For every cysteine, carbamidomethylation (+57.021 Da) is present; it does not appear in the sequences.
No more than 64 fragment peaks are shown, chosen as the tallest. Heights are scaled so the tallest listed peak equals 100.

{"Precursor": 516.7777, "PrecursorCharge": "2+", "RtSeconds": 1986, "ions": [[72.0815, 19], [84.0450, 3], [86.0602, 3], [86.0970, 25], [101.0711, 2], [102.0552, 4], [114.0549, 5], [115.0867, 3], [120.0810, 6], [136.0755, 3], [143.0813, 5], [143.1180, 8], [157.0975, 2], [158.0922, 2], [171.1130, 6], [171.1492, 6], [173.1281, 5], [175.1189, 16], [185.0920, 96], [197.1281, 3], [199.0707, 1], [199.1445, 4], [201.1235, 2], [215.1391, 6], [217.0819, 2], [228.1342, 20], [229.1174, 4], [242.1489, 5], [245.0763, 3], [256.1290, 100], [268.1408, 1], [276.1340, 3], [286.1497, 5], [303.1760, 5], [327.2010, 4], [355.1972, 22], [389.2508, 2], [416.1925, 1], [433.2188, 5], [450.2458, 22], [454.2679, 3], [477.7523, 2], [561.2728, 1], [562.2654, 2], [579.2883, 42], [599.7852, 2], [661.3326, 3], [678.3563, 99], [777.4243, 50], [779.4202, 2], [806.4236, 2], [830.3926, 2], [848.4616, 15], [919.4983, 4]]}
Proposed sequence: [Acetyl]-AAAVVEFQR
How sure: almost certain
Mods: acetylation on the N-terminus | Precursor error: +0.8 ppm | Explained intensity: 91% | Protein match: 26S proteasome non-ATPase regulatory subunit 11 (PSMD11, O00231) | Protein positions: 3-11 | Organism: Homo sapiens | Neutral mass: 1031.541 Da | Order not fixed by the main ion series: none
Assignments:
* 72.0815 = imm(V)
* 84.0450 = imm(E-H2O)
* 86.0602 = a1+
* 101.0711 = imm(Q)
* 102.0552 = imm(E)
* 114.0549 = b1+
* 115.0867 = int(AA-CO)
* 120.0810 = imm(F)
* 143.0813 = int(AA)
* 143.1180 = int(AV-CO)
* 157.0975 = a2+
* 158.0922 = y1-NH3+
* 171.1130 = int(AV)
* 171.1492 = int(VV-CO)
* 175.1189 = y1+
* 185.0920 = b2+
* 199.1445 = int(VV)
* 201.1235 = int(VE-CO)
* 228.1342 = a3+
* 229.1174 = int(VE)
* 242.1489 = int(AAV)
* 256.1290 = b3+
* 276.1340 = int(FQ)
* 286.1497 = y2-NH3+
* 303.1760 = y2+
* 327.2010 = a4+
* 355.1972 = b4+
* 433.2188 = y3-NH3+
* 450.2458 = y3+
* 454.2679 = b5+
* 561.2728 = y4-H2O+
* 562.2654 = y4-NH3+
* 579.2883 = y4+
* 661.3326 = y5-NH3+
* 678.3563 = y5+
* 777.4243 = y6+
* 848.4616 = y7+
* 919.4983 = y8+

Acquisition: Source species: Homo sapiens. Sample details: run type: fraction series; strain: Hep3B; material: cells; health: hepatocellular carcinoma; method: Q Exactive, data-dependent LC-MS/MS; fraction: fraction 2. These are HCD spectra.